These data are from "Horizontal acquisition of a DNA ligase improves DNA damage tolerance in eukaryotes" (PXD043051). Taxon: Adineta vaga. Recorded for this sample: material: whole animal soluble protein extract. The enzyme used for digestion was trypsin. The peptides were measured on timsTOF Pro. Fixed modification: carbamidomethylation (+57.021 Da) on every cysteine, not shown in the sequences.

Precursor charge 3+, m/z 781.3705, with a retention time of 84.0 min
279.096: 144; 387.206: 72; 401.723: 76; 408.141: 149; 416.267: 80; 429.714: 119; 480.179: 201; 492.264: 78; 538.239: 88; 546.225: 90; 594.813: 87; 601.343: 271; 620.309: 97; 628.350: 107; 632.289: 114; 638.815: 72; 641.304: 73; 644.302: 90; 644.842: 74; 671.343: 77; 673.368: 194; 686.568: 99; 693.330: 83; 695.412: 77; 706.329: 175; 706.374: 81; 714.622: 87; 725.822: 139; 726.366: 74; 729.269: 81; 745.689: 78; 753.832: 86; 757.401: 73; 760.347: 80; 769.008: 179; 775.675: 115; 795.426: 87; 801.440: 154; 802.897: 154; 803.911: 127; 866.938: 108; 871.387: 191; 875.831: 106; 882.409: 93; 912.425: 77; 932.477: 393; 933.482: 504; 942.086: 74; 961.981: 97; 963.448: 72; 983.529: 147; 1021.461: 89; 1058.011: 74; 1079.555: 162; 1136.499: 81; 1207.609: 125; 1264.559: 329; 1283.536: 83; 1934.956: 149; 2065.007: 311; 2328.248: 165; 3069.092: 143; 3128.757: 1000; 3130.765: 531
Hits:
- DYEAMKPSVNQFMQAWLQR (0.99)
Modifications: none | Calculated monoisotopic mass: 2341.0984 Da | Precursor error: -3.7 ppm | Bond coverage: 11 of 18 | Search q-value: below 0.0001 | From protein: Little elongation complex subunit 2 C-terminal domain-containing protein (EDS130_LOCUS14213, A0A813X6Z1) | Protein positions: 175-193 | Measured neutral mass: 2341.090 Da
Fragment ions:
y3 416.267
y5 673.368
y6 801.440
y7 932.477
y8 1079.555
y9 1207.609
y13(2+) 802.897
y14(2+) 866.938
y16 1934.956
b2 279.096
b3 408.141
b9 1021.461
b11(2+) 632.289